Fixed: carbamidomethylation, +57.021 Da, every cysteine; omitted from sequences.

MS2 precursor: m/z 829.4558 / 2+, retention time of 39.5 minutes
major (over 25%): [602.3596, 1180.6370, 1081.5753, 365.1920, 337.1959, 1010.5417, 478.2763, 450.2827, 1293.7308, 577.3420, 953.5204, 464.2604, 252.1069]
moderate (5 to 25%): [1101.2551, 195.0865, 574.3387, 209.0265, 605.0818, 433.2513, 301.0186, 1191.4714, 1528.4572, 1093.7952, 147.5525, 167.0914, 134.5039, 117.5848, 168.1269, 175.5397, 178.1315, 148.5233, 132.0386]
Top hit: IGGHLVAGHVDGVGTIR (0.90)
Error: -5.4 ppm; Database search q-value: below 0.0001; Observed mass: 1656.897 Da; Residues whose order the peaks leave open: I1-H4, H9-D11, G12-R17
Assignments: 602.36 = y6+, 1180.64 = y12+, 1081.58 = y11+, 365.19 = b4+, 337.20 = a4+, 1010.54 = y10+, 478.28 = b5+, 450.28 = a5+, 1293.73 = y13+, 577.34 = b6+, 953.52 = y9+, 252.11 = internal GGH, 195.09 = internal GH, 167.09 = internal GH-CO

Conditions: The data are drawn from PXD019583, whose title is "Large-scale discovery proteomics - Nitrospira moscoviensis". Species of origin: Nitrospira moscoviensis. The peptides come from proteins digested with trypsin. Source instrument: Q Exactive.